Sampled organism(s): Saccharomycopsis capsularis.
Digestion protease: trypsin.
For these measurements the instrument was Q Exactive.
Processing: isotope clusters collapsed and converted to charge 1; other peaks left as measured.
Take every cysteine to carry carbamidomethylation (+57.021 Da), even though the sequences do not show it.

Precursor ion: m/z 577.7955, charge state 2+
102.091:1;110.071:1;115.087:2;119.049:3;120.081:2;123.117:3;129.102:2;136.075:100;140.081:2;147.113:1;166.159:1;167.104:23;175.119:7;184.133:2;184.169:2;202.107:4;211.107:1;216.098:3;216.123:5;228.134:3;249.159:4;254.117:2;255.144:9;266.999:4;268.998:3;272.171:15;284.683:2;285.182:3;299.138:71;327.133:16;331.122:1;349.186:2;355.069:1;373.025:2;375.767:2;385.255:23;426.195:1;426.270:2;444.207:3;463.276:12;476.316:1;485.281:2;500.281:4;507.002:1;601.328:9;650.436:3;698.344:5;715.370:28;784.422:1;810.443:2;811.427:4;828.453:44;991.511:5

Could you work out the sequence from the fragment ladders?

Since the precursor at m/z 577.7955 has charge 2+, its neutral mass is 1153.576 Da.

y ions: C-terminus first, starting mass water plus a proton (19.018):
y1 175.119: +156.101 = R
y2 272.171: +97.052 = P
y3 385.255: +113.084 = L/I
y4 500.281: +115.026 = D
y5 601.328: +101.047 = T
y6 715.370: +114.042 = N
y7 828.453: +113.083 = L/I
y8 991.511: +163.058 = Y
Step from the final y ion to the whole peptide (MH+): 163.07 = Y

The matched sequence, YYLNTDIPR, has a theoretical mass of 1153.577 Da. The steps do not tell L from I, so the letters chosen there are not shown by the ladders.

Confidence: firm, 99%
Matched peaks: immonium Y at 136.075 | a2 at 299.138 | y7 at 828.453 | y6 at 715.370 | y3 at 385.255 | b2 at 327.133 | y2 at 272.171 | y2-NH3 at 255.144 | y5 at 601.328 | y1 at 175.119 | y8 at 991.511 | y6-NH3 at 698.344 | y4 at 500.281 | y7-NH3 at 811.427 | int LN at 228.134 | int LNTD at 444.207 | int NT at 216.098 | y6-H2O²⁺ at 349.186 | y7-H2O at 810.443 | int NTD at 331.122